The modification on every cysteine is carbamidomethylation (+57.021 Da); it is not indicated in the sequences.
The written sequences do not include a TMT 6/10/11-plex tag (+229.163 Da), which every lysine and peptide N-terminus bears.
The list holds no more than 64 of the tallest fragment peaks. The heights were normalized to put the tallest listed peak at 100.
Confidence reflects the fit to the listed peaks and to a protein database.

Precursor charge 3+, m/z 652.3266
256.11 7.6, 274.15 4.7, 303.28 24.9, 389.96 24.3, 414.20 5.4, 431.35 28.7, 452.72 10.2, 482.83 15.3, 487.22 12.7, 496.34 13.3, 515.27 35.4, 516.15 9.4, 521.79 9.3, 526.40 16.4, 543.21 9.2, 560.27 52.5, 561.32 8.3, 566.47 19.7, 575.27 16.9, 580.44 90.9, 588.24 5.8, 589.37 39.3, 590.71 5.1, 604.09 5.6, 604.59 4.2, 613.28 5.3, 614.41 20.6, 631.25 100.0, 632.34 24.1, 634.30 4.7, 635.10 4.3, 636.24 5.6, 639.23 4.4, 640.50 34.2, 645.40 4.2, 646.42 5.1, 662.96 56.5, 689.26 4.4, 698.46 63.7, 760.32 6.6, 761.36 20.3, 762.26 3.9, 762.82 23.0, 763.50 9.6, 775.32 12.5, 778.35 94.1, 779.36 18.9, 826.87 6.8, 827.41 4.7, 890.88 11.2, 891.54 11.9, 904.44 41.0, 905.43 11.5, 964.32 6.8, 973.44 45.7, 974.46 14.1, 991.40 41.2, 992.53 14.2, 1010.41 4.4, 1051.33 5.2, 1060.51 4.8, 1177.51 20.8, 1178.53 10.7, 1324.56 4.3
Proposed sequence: WVPYESWFAEQQR
Estimated probability: 99%
Lower-ranked matches: none found
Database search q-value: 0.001
Order not fixed by the main ion series: W1-V2, P3-Y4
Peak identities: 303.28 (y2); 389.96 (y6²⁺); 414.20 (y3-NH3); 431.35 (y3); 452.72 (b5²⁺); 482.83 (y7²⁺); 487.22 (a2 or b6-H2O²⁺); 496.34 (b6²⁺); 515.27 (b2); 516.15 (b2 M+1); 526.40 (y8²⁺); 543.21 (y4-NH3); 560.27 (y4); 561.32 (y4 M+1); 580.44 (b7-H2O²⁺); 589.37 (b7²⁺); 590.71 (y9²⁺); 613.28 (y5-H2O); 631.25 (y5); 632.34 (y5 M+1); 646.42 (precursor-H2O³⁺); 662.96 (b8²⁺); 689.26 (b9-H2O²⁺); 698.46 (b9²⁺); 760.32 (y6-H2O); 761.36 (y6-NH3 or y12-H2O²⁺); 762.82 (b10²⁺); 775.32 (b4); 778.35 (y6); 779.36 (y6 M+1); 826.87 (b11²⁺); 890.88 (b12²⁺); 904.44 (b5); 905.43 (b5 M+1); 964.32 (y7); 973.44 (b6-H2O); 974.46 (b6-H2O M+1); 991.40 (b6); 992.53 (b6 M+1); 1051.33 (y8); 1177.51 (b7); 1178.53 (b7 M+1); 1324.56 (b8)

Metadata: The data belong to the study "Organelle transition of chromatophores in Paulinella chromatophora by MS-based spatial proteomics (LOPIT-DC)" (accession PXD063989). The sample was obtained from Paulinella chromatophora. Experimental condition: material: cells; channels: 10 differential centrifugation fractions plus whole cell lysate. For digestion, trypsin was used. Spectra were acquired by CID fragmentation; the instrument was Orbitrap Fusion Lumos. MS2 resolution: low (0.5 m/z tolerance).